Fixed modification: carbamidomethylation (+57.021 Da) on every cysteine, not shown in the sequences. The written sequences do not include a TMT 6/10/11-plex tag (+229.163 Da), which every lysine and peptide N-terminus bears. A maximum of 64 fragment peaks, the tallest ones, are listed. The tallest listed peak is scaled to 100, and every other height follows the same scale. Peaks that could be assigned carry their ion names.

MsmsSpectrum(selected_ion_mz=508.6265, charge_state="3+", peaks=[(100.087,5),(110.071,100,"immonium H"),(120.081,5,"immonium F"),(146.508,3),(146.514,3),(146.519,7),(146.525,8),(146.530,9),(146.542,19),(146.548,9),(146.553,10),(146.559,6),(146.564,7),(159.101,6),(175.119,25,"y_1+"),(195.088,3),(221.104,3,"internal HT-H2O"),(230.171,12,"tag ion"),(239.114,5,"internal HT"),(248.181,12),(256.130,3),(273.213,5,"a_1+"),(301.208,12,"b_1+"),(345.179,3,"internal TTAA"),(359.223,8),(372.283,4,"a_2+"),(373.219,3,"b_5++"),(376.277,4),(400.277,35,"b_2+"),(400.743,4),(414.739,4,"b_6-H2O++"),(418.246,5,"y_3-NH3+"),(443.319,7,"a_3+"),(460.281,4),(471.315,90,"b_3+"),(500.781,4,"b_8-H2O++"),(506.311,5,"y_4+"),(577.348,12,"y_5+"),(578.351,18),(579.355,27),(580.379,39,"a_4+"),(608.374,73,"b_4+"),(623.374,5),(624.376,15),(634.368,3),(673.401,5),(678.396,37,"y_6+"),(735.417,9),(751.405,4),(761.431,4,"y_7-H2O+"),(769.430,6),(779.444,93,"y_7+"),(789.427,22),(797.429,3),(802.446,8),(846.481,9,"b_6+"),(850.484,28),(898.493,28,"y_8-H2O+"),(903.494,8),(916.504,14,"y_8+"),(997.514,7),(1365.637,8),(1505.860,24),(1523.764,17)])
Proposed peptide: AVAHHTTAAFIR, probability 0.99
Mods: only the fixed ones | Molecular formula: C66[13C]4H111N20[15N]O17 | Theoretical neutral mass: 1522.8571 Da | Error: +0.4 ppm | Explained intensity: 65% | Backbone bonds with an ion: 9 of 11 | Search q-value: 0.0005 | Protein: 26S proteasome regulatory subunit 6B (Psmc4, P54775) | Neutral mass: 1522.858 Da | Residues the ladder does not order: A9-I11

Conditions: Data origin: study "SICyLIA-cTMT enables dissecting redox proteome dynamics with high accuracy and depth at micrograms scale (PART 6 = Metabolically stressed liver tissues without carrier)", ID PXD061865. The sample was sourced from Mus musculus. Experimental condition: strain: C57BL/6J background; material: liver; tmt channels: wild type and ob/ob mouse livers. The protein sample was treated with trypsin for digestion. Acquisition was done on Orbitrap Fusion Lumos. Multiply charged fragments may be listed at their singly charged m/z, since the data were charge-deconvoluted.